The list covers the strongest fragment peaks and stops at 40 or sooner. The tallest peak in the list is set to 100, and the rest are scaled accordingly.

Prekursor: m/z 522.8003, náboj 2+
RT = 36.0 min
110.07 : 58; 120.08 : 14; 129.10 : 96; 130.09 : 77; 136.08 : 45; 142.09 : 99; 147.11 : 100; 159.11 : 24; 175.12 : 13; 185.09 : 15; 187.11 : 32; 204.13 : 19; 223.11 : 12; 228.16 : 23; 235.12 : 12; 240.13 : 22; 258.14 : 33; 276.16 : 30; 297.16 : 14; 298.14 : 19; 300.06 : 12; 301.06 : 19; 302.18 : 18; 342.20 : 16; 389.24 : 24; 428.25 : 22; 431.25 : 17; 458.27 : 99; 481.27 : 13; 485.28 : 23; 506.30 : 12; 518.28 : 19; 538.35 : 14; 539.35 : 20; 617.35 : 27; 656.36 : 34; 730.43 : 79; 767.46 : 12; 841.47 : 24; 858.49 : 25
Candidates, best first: {"K[Carboxymethyl]QLVEIEK": "75%"}
Fragment annotation:
110.07 : 58 (n/a); 120.08 : 14 (n/a); 129.10 : 96 (y1-H2O); 130.09 : 77 (y1-NH3); 136.08 : 45 (n/a); 142.09 : 99 (n/a); 147.11 : 100 (y1); 159.11 : 24 (a1); 175.12 : 13 (n/a); 185.09 : 15 (n/a); 187.11 : 32 (n/a); 204.13 : 19 (n/a); 223.11 : 12 (n/a); 228.16 : 23 (n/a); 235.12 : 12 (n/a); 240.13 : 22 (n/a); 258.14 : 33 (y2-H2O); 276.16 : 30 (y2); 297.16 : 14 (b2-H2O); 298.14 : 19 (b2-NH3); 300.06 : 12 (n/a); 301.06 : 19 (n/a); 302.18 : 18 (n/a); 342.20 : 16 (internal-LVE); 389.24 : 24 (y3); 428.25 : 22 (b3); 431.25 : 17 (n/a); 458.27 : 99 (n/a); 481.27 : 13 (n/a); 485.28 : 23 (n/a); 506.30 : 12 (n/a); 518.28 : 19 (y4); 538.35 : 14 (n/a); 539.35 : 20 (n/a); 617.35 : 27 (y5); 656.36 : 34 (b5); 730.43 : 79 (y6); 767.46 : 12 (n/a); 841.47 : 24 (y7-NH3); 858.49 : 25 (y7)

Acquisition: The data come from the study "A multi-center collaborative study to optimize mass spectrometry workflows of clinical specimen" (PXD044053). In terms of species, the sample is from Homo sapiens. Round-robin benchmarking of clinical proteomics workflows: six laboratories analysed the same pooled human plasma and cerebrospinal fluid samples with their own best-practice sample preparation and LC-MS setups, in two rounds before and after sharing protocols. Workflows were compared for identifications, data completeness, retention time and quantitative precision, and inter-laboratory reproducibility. The protease here was trypsin. The fragments were produced by HCD.